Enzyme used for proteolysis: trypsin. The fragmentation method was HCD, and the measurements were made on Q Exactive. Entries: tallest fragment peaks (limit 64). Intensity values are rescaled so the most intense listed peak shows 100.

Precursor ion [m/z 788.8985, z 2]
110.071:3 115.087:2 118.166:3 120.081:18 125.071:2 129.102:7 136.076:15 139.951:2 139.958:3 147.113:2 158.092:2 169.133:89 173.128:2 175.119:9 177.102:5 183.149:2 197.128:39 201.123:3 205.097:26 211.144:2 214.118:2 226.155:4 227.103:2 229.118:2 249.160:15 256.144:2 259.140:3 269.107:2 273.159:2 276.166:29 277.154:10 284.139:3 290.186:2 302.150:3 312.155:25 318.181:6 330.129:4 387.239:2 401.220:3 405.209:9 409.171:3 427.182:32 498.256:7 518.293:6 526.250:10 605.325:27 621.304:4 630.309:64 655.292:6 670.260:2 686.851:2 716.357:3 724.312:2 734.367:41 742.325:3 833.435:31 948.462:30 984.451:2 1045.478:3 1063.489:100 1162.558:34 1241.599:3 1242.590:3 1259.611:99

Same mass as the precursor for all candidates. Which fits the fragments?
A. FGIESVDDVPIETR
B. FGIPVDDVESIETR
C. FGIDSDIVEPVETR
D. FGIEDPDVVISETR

B, peptide FGIPVDDVESIETR. In terms of matched b and y ions, the counts are 9 for A, 15 for B, 8 for C and 9 for D.

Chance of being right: 99%
Fragment ions: y1 (175.119); y2 (276.166); y3 (405.209); y4 (518.293); y5 (605.325); y6 (734.367); y7 (833.435); y8 (948.462); y9 (1063.489); y10 (1162.558); y11 (1259.611); y11^2 (630.309); y12^2 (686.851); b2 (205.097); b3 (318.181); y1-17 (158.092); y2-17 (259.140); y6-18 (716.357); y9-18 (1045.478); y11-18 (1241.599); y11-17 (1242.590); y11-18^2 (621.304); a2 (177.102); a3 (290.186); int(PV-28) (169.133); int(SI-28) (173.128); int(IP-28) (183.149); int(PV) (197.128); int(SI) (201.123); int(IP) (211.144); int(VE) (229.118); int(PVD) (312.155); int(VDD) (330.129); int(PVDD) (427.182); int(PVDDV) (526.250); int(PVDDVE) (655.292); imm F (120.081)